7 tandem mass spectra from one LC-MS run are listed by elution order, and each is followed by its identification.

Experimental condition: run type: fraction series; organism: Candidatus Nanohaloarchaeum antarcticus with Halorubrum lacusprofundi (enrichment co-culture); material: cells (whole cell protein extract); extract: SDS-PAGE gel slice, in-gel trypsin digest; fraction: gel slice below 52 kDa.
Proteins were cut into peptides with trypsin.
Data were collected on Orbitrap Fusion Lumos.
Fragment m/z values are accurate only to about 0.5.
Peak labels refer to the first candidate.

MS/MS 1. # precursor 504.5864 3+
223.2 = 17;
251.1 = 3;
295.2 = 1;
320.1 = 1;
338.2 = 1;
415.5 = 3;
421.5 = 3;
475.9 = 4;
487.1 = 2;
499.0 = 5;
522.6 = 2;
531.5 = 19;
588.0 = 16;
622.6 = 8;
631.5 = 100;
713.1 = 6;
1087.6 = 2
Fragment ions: y8++ at 531.5, y9++ +I at 588.0, y10++ +S at 631.5, y10+++ at 421.5, y11++ +Y at 713.1, y11+++ at 475.9, b2 +SY at 251.1, b3 +S at 338.2, y10-H2O++ at 622.6, a2 at 223.2, p-H2O+++ at 499.0
Suggested sequence: SYSISQKEERER [high, 90%]
Calculated monoisotopic mass: 1510.7376 Da | Share of listed intensity explained: 94% | Backbone bonds with an ion: 4 of 11 | Observed mass: 1510.737 Da

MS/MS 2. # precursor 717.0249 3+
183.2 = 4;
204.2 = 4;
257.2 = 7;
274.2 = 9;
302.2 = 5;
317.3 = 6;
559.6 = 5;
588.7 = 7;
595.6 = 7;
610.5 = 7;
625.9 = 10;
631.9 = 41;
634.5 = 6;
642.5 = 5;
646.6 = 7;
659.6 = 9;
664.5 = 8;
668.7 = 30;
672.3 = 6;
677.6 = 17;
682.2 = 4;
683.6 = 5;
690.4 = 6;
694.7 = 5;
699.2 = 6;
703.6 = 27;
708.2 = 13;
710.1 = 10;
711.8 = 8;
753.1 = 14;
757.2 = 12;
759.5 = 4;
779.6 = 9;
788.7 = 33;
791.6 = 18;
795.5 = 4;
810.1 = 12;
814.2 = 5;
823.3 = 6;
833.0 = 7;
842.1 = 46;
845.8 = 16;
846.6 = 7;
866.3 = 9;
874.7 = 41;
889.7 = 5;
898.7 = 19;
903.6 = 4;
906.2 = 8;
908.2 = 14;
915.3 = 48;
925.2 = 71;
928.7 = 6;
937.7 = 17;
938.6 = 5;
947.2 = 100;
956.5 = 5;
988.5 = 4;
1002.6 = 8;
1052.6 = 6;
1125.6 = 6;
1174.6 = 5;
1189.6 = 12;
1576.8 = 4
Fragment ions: y2 +GK at 204.2, y3 +I at 317.3, y5++ +TE at 274.2, y6 +S at 634.5, y9 +M[+15.9949]GV at 937.7, y10 +D at 1052.6, y11 +H at 1189.6, y11++ at 595.6, y12++ +K at 659.6, y13++ +T at 710.1, y14++ +Y at 791.6, y15++ +T at 842.1, y16++ +L at 898.7, y17++ +P at 947.2, y17+++ at 631.9, b3 +AGQ at 257.2, y15-H2O++ at 833.0, y17-H2O+++ at 625.9, b17-H2O++ at 908.2, y9 M+1 at 938.6
Suggested sequence: AGQPLTYTKHDM[+15.9949]GVSTEIGK [very high, 99%]
Calculated monoisotopic mass: 2148.0521 Da | Share of listed intensity explained: 41% | Backbone bonds with an ion: 13 of 19 | Observed mass: 2148.053 Da

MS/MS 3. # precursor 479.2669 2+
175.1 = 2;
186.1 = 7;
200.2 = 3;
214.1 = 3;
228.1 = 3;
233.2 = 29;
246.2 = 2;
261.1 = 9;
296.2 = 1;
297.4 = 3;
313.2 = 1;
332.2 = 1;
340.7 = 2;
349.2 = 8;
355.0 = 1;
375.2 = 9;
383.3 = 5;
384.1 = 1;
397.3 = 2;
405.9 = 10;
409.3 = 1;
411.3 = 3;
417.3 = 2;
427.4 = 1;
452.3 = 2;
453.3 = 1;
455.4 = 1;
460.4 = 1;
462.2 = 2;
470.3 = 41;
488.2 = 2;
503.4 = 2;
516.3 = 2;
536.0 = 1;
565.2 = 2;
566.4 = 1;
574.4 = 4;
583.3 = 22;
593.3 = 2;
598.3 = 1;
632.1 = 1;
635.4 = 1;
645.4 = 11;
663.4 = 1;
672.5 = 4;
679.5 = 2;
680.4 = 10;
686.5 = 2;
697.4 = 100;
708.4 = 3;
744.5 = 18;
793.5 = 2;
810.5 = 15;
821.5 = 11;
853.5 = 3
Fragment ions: y1 +R at 175.1, y2 +A at 246.2, y3 +H at 383.3, y5 +IS at 583.3, y6 +N at 697.4, y6++ at 349.2, y7 +L at 810.5, y7++ at 405.9, b2 +FL at 261.1, b3 +N at 375.2, y2-H2O at 228.1, y4-H2O at 452.3, y6-NH3 at 680.4, a2 at 233.2, y3 M+1 at 384.1
Suggested sequence: FLNISHAR [very high, 99%]
Calculated monoisotopic mass: 956.5192 Da | Share of listed intensity explained: 60% | Backbone bonds with an ion: 6 of 7 | Observed mass: 956.519 Da

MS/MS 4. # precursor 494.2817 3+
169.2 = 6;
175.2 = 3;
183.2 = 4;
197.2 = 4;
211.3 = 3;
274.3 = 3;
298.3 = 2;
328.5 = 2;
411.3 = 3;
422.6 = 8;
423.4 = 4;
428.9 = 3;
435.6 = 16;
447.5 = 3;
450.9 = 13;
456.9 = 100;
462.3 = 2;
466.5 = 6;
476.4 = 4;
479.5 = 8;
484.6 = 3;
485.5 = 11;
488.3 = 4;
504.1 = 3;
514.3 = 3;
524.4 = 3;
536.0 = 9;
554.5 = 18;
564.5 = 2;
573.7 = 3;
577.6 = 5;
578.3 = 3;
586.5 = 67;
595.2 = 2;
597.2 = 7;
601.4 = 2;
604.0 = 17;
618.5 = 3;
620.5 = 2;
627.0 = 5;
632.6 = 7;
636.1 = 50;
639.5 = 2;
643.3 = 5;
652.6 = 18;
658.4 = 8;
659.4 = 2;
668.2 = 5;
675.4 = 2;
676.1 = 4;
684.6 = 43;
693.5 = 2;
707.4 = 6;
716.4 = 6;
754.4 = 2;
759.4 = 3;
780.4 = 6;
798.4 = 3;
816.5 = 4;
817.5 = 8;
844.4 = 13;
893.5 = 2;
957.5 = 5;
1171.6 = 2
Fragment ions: y1 +R at 175.2, y5 at 707.4, y6 +H at 844.4, y7 +I at 957.5, y7++ at 479.5, y8++ +L at 536.0, y9 +T at 1171.6, y9++ at 586.5, y10++ +V at 636.1, y11++ +P at 684.6, y11+++ at 456.9, b2 +LP at 211.3, b4 +VT at 411.3, b5 +L at 524.4, a2 at 183.2
Suggested sequence: LPVTLIHEM[+15.9949]QKR [very high, 99%]
Calculated monoisotopic mass: 1479.8232 Da | Share of listed intensity explained: 55% | Backbone bonds with an ion: 8 of 11 | Observed mass: 1479.823 Da

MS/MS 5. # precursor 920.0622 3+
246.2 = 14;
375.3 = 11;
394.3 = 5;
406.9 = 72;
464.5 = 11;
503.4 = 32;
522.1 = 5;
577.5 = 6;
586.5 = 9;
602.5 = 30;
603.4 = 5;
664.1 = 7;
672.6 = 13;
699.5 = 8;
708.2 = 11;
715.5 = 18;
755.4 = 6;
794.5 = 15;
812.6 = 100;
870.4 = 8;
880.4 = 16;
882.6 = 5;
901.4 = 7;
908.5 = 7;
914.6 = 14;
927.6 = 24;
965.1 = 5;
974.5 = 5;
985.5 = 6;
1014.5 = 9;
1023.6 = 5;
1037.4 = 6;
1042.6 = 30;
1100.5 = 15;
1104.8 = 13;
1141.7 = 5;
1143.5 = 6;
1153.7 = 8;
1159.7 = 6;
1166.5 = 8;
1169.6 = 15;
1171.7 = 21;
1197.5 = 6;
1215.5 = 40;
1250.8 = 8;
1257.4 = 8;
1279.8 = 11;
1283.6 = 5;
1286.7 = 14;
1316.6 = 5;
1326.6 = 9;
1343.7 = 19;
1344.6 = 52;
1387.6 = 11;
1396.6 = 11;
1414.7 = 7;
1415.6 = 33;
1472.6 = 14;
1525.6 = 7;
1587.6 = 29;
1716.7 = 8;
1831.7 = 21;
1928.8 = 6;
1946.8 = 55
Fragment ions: y2 +AR at 246.2, y3 +E at 375.3, y4 +K at 503.4, y5 +V at 602.5, y6 +L at 715.5, y7 +P at 812.6, y7++ at 406.9, y8 +D at 927.6, y8++ at 464.5, y9 +D at 1042.6, y9++ at 522.1, y10 +E at 1171.7, y10++ at 586.5, y11 +D at 1286.7, y12 +G at 1343.7, y12++ at 672.6, y13 +A at 1414.7, y19++ at 1104.8, y21++ +YE at 1250.8, y24+++ +GSG at 901.4, b8 at 870.4, b9 +D at 985.5, b10 +D at 1100.5, b11 +D at 1215.5, b12 +E at 1344.6, b13 +A at 1415.6, b14 +G at 1472.6, b15 +D at 1587.6, b16 +E at 1716.7, b17 +D at 1831.7, b18 +D at 1946.8, b23++ at 1257.4, y10-H2O at 1153.7, b11-H2O at 1197.5, b12-H2O at 1326.6, b18-H2O at 1928.8, b18-H2O++ at 965.1, b24-H2O++ at 1283.6, a5 at 394.3, a12 at 1316.6, a13 at 1387.6, y13++ or b13++ at 708.2, b15++ or y7-H2O at 794.5, y5 M+1 at 603.4
Suggested sequence: GGSGYEYRDDDEAGDEDDPLVKEAR [very high, 99%]
Calculated monoisotopic mass: 2757.1638 Da | Share of listed intensity explained: 84% | Backbone bonds with an ion: 19 of 24 | Observed mass: 2757.165 Da

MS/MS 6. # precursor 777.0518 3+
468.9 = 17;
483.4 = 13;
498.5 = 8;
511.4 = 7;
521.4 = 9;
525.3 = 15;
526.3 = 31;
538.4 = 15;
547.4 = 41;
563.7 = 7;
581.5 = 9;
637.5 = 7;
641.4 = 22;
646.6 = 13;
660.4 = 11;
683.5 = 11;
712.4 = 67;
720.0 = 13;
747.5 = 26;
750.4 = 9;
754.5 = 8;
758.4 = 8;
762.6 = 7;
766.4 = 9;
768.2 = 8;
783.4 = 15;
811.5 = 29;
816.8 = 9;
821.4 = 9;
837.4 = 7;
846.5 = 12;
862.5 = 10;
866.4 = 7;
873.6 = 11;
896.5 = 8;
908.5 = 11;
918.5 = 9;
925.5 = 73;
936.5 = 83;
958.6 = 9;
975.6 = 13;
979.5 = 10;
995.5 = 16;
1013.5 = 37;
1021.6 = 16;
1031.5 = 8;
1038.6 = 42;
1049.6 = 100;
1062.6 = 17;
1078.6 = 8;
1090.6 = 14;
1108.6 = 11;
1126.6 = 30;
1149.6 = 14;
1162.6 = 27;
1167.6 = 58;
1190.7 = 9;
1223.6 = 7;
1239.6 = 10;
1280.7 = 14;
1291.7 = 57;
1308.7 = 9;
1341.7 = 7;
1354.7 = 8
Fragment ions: y4 at 526.3, y5 +D at 641.4, y6 +A at 712.4, y7 +V at 811.5, y8 +N at 925.5, y9 +I at 1038.6, y10 +E at 1167.6, y11 +I at 1280.7, y16++ at 896.5, b5 at 538.4, b7 +PD at 750.4, b8 +A at 821.4, b9 +D at 936.5, b9++ at 468.9, b10++ +L at 525.3, b11 +I at 1162.6, b12 +E at 1291.7, b12++ at 646.6, y10-H2O at 1149.6, b9-H2O at 918.5, b10-H2O at 1031.5, b12-H2O++ at 637.5, y8-NH3 or a9 at 908.5, b10 or b19++ at 1049.6
Suggested sequence: VAHETPDADLIEINVADFFGR [very high, 99%]
Calculated monoisotopic mass: 2328.1386 Da | Share of listed intensity explained: 60% | Backbone bonds with an ion: 12 of 20 | Observed mass: 2328.134 Da

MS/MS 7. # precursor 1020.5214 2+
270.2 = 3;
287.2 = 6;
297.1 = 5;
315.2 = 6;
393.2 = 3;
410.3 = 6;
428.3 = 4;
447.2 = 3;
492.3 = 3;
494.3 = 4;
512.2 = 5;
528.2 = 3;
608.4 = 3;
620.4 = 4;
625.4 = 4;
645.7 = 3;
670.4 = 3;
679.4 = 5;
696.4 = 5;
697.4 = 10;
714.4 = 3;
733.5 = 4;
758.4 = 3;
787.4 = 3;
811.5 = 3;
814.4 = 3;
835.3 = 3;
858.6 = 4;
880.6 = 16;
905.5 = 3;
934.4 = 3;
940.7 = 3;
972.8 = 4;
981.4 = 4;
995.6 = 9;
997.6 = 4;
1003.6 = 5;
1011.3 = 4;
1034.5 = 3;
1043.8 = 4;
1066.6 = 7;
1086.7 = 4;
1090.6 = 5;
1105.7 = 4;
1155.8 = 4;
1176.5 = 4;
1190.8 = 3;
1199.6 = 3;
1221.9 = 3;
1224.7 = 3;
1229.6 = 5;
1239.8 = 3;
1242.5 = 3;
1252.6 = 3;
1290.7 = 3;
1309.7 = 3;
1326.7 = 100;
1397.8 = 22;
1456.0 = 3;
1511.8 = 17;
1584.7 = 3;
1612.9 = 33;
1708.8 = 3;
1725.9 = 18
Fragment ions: y3 +FAR at 393.2, y6 +VQL at 733.5, y7 +F at 880.6, y8 +D at 995.6, y9 +A at 1066.6, y10 +Y at 1229.6, y11 +P at 1326.7, y12 +A at 1397.8, y13 +N at 1511.8, y14 +T at 1612.9, y15 +I at 1725.9, b2 +QW at 315.2, b3 +I at 428.3, b6 +TNA at 714.4, b7 +P at 811.5, y11-NH3 at 1309.7, y15-NH3 at 1708.8, b2-H2O at 297.1, b3-H2O at 410.3, b4-NH3 at 512.2, b5-H2O at 625.4, b6-H2O at 696.4, b6-NH3 at 697.4, b11-NH3 at 1290.7, a2 at 287.2
Suggested sequence: QWITNAPYADFVQLFAR [very high, 99%]
Calculated monoisotopic mass: 2039.0265 Da | Share of listed intensity explained: 70% | Backbone bonds with an ion: 11 of 16 | Observed mass: 2039.028 Da